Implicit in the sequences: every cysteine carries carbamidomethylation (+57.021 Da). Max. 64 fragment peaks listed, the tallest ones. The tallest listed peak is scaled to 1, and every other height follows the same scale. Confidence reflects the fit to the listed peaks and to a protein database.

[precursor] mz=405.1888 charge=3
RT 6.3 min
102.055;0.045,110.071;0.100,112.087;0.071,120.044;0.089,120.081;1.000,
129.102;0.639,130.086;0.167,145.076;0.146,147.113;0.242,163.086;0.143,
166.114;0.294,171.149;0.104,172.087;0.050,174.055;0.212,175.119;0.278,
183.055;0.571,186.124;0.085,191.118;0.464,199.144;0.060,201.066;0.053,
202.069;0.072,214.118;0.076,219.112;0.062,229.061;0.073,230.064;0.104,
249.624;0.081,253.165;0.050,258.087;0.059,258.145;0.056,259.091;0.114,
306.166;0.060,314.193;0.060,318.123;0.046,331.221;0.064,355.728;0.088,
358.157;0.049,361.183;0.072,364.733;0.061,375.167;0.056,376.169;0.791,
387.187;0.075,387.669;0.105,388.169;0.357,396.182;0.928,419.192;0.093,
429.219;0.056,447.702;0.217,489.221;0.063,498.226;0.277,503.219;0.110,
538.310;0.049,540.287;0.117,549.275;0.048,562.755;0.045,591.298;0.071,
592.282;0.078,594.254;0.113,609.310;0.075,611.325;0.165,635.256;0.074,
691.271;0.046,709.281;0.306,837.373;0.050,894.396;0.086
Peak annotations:
102.06 → imm(E)
120.08 → imm(F)
129.10 → y1-H2O
130.09 → y1-NH3
147.11 → y1
191.12 → a2
219.11 → b2
258.15 → y2-H2O
419.19 → y7^2
447.70 → y8^2
489.22 → y9-H2O^2
498.23 → y9^2
562.76 → y10-H2O^2
594.25 → y5
691.27 → y6-H2O
709.28 → y6
894.40 → y8
Putative peptide: AFTGKDCGTEK (confidence 0.99)
Mods: only the fixed ones
Theoretical neutral mass: 1212.5445 Da
Precursor mass error: +0.1 ppm
Bond coverage: 6 of 10
Measured neutral mass: 1212.545 Da
Residues the ladder does not order: A1-F2, C7-E10

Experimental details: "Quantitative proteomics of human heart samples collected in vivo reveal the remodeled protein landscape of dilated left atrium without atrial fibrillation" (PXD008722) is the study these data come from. The sample comes from Homo sapiens. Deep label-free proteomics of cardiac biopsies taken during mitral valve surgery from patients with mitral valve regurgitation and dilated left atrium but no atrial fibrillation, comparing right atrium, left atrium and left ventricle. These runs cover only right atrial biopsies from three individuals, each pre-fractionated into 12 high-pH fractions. Experimental condition: material: right atrium biopsy; clinical group: mitral valve regurgitation; fraction: 8. The digest was prepared with trypsin. Which instrument and fragmentation? Q Exactive and HCD.